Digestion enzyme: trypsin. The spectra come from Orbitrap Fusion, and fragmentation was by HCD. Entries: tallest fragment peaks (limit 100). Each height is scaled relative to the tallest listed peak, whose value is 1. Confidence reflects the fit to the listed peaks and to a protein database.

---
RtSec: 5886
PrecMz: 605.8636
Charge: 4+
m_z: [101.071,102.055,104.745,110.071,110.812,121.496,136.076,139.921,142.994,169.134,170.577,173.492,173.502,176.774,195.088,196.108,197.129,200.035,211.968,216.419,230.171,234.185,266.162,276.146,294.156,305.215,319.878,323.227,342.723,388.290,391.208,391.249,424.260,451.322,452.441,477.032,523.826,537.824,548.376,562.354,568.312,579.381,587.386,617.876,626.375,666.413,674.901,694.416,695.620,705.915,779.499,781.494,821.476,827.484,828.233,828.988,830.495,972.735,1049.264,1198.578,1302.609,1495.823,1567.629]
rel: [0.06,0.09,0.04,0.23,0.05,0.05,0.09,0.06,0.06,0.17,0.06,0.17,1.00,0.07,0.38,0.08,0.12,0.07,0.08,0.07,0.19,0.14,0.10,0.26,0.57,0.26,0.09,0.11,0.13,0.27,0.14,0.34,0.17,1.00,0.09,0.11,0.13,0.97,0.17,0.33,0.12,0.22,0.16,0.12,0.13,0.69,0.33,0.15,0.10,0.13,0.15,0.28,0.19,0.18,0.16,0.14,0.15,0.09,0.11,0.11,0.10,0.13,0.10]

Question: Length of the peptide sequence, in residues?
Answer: Length: 18 residues.

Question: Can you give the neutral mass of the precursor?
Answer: Applying (m/z − 1.00728) × 4 yields 2419.425 Da.

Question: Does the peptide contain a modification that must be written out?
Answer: Yes. What should be reported: a TMTpro tag on K8 and a TMTpro tag on K18.

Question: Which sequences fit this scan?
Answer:
1) HGVPPPGK(+304.21)PVASVNISQK(+304.21), probability 99%

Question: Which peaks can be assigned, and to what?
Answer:
451.32 y1
579.38 y2
666.41 y3
779.50 y4
195.09 b2
294.16 b3
391.21 b4
196.11 b4++
537.82 b8++
424.26 b10+++
821.48 b14++
562.35 y2-NH3
276.15 b3-H2O
705.92 b12-H2O++
266.16 a3
169.13 internal-VP-CO
197.13 internal-VP
568.31 internal-PVASVN
587.39 internal-PGK(+304.21)
781.49 internal-PPPGK(+304.21)
101.07 immonium Q
110.07 immonium H
305.22 tag ion

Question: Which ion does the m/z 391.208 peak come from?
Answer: For m/z 391.208, the assignment is b4: the first 4 residues (HGVP), charge 1+.

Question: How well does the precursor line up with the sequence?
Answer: Referenced to the computed m/z of 605.8622, the error is +2.3 ppm.